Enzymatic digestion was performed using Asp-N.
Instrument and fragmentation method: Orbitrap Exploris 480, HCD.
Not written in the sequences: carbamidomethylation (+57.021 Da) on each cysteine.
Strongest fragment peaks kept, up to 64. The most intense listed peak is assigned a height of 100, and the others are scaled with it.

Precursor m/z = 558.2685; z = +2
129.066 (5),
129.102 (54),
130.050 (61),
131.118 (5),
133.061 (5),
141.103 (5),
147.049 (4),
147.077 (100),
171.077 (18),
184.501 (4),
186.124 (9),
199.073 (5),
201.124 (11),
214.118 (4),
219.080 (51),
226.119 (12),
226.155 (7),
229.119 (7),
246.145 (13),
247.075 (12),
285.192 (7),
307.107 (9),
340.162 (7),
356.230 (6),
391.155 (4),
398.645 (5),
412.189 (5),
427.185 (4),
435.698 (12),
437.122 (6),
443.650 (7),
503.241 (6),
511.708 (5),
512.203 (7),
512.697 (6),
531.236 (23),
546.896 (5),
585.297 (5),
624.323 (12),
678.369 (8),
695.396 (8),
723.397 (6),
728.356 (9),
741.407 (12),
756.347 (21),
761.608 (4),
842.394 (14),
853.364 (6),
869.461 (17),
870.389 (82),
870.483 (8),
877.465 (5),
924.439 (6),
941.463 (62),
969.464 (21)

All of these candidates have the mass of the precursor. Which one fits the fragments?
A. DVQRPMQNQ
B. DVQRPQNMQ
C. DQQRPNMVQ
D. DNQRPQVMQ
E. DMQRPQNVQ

Select E (DMQRPQNVQ).

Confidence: 99%
Peak assignments: 129.066 y1-18, 130.050 y1-17, 147.077 y1, 186.124 int. NV-28, 214.118 int. NV, 219.080 a2, 226.119 int. PQ, 229.119 y2-17, 246.145 y2, 247.075 b2, 340.162 int. PQN, 427.185 b7-17^2, 435.698 b7^2, 503.241 a4, 531.236 b4, 585.297 y5, 728.356 a6, 741.407 y6, 756.347 b6, 842.394 a7, 853.364 b7-17, 869.461 y7, 870.389 b7, 941.463 a8, 969.464 b8